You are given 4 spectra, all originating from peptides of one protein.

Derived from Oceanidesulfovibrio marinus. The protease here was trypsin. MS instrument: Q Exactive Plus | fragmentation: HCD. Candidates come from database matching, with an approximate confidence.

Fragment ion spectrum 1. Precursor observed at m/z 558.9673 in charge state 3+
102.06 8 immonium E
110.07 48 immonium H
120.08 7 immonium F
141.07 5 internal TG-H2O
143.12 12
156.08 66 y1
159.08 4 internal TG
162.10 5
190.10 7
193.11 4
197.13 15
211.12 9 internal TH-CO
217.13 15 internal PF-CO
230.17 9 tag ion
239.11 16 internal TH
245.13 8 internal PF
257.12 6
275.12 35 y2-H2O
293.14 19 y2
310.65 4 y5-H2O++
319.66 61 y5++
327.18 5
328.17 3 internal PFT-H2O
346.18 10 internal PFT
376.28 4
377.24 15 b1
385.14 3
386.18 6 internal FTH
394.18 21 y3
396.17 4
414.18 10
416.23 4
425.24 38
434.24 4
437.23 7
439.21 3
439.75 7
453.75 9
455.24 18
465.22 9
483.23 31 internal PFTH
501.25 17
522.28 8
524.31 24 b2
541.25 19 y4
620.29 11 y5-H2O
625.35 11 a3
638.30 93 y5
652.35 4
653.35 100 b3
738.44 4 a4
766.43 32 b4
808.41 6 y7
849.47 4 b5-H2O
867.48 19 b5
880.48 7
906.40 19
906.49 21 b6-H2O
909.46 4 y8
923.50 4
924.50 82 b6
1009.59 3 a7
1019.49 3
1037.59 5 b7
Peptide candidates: {"(tmt)-FFELTGIPFTHH": "99%"}

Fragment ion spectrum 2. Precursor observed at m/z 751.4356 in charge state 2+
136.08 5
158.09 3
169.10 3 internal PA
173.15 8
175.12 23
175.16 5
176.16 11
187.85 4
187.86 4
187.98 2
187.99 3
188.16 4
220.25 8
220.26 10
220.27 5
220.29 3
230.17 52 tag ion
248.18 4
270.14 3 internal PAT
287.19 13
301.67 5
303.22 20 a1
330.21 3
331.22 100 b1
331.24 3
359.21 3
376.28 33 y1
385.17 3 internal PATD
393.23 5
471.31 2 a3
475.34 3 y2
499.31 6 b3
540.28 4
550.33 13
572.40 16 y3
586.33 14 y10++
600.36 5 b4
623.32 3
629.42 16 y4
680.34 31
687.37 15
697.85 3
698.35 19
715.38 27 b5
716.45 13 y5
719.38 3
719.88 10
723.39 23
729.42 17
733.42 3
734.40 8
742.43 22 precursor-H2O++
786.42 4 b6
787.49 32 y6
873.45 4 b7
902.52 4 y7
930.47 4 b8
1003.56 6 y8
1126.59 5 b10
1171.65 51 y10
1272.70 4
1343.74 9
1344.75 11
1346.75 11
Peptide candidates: {"(tmt)-TPATDASGPVK(tmt)": "99%"}

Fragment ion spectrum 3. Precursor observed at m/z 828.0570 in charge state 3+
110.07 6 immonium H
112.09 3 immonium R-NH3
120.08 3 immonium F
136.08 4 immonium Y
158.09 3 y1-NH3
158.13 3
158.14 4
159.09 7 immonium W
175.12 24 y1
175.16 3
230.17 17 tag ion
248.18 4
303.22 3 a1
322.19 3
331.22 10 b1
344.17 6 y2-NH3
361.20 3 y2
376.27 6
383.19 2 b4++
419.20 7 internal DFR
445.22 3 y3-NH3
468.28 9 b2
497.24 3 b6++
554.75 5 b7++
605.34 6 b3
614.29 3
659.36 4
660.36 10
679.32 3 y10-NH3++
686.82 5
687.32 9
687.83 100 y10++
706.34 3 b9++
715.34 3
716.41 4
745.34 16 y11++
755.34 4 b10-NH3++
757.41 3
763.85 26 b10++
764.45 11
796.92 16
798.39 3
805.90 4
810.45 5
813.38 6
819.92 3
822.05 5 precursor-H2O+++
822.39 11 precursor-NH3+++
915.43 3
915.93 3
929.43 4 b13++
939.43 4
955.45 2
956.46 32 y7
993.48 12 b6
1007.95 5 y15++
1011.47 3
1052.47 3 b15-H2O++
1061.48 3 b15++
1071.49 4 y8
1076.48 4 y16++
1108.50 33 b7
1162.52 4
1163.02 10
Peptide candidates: {"(tmt)-THHC(cam)IDDFRDPAYYTWR": "99%"}

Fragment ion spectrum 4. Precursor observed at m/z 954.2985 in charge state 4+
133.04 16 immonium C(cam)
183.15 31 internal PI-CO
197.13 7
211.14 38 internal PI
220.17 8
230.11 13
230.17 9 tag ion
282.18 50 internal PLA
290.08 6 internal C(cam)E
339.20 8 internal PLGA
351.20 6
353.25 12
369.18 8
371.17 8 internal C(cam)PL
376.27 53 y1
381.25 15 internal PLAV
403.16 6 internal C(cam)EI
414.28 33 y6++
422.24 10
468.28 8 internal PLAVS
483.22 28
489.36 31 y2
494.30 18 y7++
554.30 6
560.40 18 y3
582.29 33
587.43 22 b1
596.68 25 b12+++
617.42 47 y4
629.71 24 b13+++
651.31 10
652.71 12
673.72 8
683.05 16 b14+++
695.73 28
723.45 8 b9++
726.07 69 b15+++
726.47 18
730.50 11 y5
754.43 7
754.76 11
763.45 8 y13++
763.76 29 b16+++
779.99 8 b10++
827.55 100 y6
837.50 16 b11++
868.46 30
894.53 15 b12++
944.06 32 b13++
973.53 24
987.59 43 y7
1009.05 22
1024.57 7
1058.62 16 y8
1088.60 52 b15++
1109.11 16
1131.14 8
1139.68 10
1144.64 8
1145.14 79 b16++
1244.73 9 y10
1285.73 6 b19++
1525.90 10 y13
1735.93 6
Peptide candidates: {"(tmt)-K(tmt)PPIIDHSVLDNVC(cam)EIPLAVSAC(cam)PLGAIK(tmt)": "99%"}

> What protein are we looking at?
Dissimilatory-type sulfite reductase subunit beta (dsrB, A0A6P1ZKV4).

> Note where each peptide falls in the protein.
TPATDASGPVK (153-163), KPPIIDHSVLDNVCEIPLAVSACPLGAIK (209-237), FFELTGIPFTHH (349-360), THHCIDDFRDPAYYTWR (358-374).

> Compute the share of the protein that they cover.
Residues covered: 66; residues in the protein: 386; coverage: 17%.